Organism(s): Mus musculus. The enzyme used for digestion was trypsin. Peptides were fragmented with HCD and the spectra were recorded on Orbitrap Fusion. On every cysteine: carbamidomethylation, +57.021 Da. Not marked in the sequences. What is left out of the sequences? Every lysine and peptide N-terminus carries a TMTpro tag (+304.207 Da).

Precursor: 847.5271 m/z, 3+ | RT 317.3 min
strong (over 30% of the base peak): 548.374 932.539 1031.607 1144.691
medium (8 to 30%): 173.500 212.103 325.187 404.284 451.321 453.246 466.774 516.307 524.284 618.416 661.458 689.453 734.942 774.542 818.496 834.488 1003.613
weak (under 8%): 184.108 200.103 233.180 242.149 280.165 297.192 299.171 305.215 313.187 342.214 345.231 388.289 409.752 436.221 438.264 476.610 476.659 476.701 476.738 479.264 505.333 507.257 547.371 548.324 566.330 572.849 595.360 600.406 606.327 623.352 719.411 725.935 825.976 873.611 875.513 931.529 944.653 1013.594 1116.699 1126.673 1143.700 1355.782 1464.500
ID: VTIAQ[+0.9840]GGVLPNIQAVLLPK
Reliability: very high
Explained intensity: 75%
Observed mass: 2539.559 Da
Order taken from the database: P10-N11, I12-Q13
Ion assignments: 451.321 [y_1 +K] | 548.374 [y_2 +P] | 661.458 [y_3 +L] | 774.542 [y_4 +L] | 873.611 [y_5 +V] | 944.653 [y_6 +A] | 404.284 [b_1 +V] | 505.333 [b_2 +T] | 618.416 [b_3 +I] | 689.453 [b_4 +A] | 818.496 [b_5 +Q[+0.9840]] | 875.513 [b_6 +G] | 932.539 [b_7 +G] | 1031.607 [b_8 +V] | 1144.691 [b_9 +L] | 1355.782 [b_11 +PN] | 600.406 [b_3-H2O] | 1013.594 [b_8-H2O] | 1126.673 [b_9-H2O] | 1003.613 [a_8] | 1116.699 [a_9] | 184.108 [int(PN-CO)] | 200.103 [int(QA)] | 212.103 [int(PN)] | 242.149 [int(IQ)] | 299.171 [int(QAV)] | 313.187 [int(IQA)] | 325.187 [int(LPN)] | 453.246 [int(PNIQ)] | 524.284 [int(PNIQA)] | 623.352 [int(PNIQAV)] | 305.215 [cleaved tag]